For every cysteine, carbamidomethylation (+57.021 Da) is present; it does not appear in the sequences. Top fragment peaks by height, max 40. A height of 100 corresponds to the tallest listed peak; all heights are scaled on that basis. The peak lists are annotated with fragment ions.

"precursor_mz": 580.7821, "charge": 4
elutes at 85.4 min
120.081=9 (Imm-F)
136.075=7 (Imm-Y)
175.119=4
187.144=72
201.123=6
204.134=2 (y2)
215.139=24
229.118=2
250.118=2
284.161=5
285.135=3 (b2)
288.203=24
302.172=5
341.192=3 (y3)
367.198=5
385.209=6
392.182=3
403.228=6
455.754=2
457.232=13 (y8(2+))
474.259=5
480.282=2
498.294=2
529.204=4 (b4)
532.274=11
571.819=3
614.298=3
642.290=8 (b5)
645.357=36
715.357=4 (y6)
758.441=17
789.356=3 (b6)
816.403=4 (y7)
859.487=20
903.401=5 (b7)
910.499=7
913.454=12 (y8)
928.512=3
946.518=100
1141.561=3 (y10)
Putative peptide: FHDELFNYIDLPTTCIHGK
Match confidence: 0.99
Chemical formula: C106H154N26O31S | Theoretical neutral mass: 2319.0994 Da | Bond coverage: 11 of 18 | Protein's organism: Toxoplasma gondii
Likely interfering peptide: TLSTILEDLR (2+, m/z 580.83): y1 175.12; b2 215.14; y2 288.20; b3 302.17; y3 403.23; y4 532.27; y5 645.36; y6 758.44; y7 859.49; y8 946.52

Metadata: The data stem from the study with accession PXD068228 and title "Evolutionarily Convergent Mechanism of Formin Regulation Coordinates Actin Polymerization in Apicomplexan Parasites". The material is from Toxoplasma gondii ME49. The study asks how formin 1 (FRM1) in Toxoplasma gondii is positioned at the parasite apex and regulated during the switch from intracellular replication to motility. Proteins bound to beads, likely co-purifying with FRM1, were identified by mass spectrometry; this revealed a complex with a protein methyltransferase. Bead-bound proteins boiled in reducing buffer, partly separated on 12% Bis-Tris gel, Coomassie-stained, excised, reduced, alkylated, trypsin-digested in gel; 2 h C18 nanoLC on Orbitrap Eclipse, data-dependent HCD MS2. Recorded for this sample: strain: ME49; extract: in-gel tryptic digest. Digest: trypsin. Data acquired on Orbitrap Eclipse.